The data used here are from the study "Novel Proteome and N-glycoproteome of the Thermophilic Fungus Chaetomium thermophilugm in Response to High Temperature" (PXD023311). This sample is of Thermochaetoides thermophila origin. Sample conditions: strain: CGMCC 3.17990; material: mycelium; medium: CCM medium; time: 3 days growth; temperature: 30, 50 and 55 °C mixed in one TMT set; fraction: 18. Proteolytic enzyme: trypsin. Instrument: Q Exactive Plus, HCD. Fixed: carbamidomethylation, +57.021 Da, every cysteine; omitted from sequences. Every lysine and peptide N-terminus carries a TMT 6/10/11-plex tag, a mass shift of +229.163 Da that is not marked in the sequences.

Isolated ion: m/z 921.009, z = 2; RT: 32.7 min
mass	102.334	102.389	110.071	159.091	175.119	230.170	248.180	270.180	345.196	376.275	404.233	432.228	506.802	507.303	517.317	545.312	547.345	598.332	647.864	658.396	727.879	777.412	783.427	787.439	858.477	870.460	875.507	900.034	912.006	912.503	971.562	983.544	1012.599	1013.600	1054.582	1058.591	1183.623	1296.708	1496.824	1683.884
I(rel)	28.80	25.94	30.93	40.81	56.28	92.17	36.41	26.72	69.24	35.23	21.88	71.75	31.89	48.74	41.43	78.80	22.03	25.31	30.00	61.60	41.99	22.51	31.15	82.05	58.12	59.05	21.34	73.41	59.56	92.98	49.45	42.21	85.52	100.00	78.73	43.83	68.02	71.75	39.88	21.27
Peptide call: DSILEALSHVCVIR
Estimated confidence: confident
Close rivals: -
Modified residues: only the fixed ones | Share of listed intensity explained: 70% | Organism: Chaetomium thermophilum | Precursor neutral mass: 1840.003 Da
Ion assignments:
110.071  H immonium
175.119  y1
230.170  intact tag
345.196  b1
404.233  a2
432.228  b2
517.317  a3
545.312  b3
598.332  b9++
647.864  b10++
658.396  b4
727.879  b11++
777.412  b12++
783.427  y6
787.439  b5
858.477  b6
870.460  y7
912.006  p-H2O++
912.503  p-NH3++
971.562  b7
983.544  y8
1054.582  y9
1058.591  b8
1183.623  y10
1296.708  y11
1496.824  y13